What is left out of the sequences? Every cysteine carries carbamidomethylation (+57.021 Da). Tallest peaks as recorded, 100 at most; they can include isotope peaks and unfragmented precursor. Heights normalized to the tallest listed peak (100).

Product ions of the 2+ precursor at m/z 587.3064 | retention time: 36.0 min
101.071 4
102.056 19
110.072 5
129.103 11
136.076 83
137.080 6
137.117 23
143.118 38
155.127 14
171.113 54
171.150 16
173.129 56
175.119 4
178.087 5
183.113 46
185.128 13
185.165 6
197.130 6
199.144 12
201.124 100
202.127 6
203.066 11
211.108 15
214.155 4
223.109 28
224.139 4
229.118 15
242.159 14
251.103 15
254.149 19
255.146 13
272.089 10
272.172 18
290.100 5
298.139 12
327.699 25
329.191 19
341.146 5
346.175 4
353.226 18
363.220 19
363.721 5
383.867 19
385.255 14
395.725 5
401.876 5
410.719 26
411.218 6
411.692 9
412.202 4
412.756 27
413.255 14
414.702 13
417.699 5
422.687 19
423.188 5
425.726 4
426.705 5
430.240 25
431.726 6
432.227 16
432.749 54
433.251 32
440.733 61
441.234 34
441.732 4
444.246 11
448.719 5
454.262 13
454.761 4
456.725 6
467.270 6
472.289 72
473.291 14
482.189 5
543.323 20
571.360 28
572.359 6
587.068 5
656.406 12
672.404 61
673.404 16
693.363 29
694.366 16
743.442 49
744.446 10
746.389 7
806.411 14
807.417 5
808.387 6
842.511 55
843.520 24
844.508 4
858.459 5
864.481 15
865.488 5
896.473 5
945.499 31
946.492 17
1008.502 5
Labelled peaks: 155.127 y1 | 242.159 y2 | 329.191 y3 | 430.240 y4 | 543.323 y5 | 656.406 y6 | 743.442 y7 | 858.459 y8 | 945.499 y9 | 229.118 b2 | 137.117 y1-H2O | 363.220 y7-H2O++ | 211.108 b2-H2O | 298.139 b3-H2O | 102.056 a1 | 201.124 a2 | 272.089 internal SDS-H2O | 290.100 internal SDS | 202.127 a2 isotope | 363.721 y7-H2O++ isotope | 744.446 y7 isotope
Sequences that fit:
1) EVSDSLLTSSK[Label:13C(6)15N(2)] (probable)
Modified residues: a heavy SILAC label on K11
Chemical formula: C42[13C]6H84N10[15N]2O21
Theoretical neutral mass: 1172.6016 Da
Intensity explained: 24%
Observed mass: 1172.598 Da
Residues the ladder does not order: E1-V2

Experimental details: Sample conditions: organism: Homo sapiens; hepatitis C virus; strain: Huh7.5; material: cell lysate streptavidin pull-down; extract: biotinylated proteins, streptavidin enrichment, in-gel trypsin digest. Peptides were generated by digestion with trypsin. Measured on Q Exactive (HCD).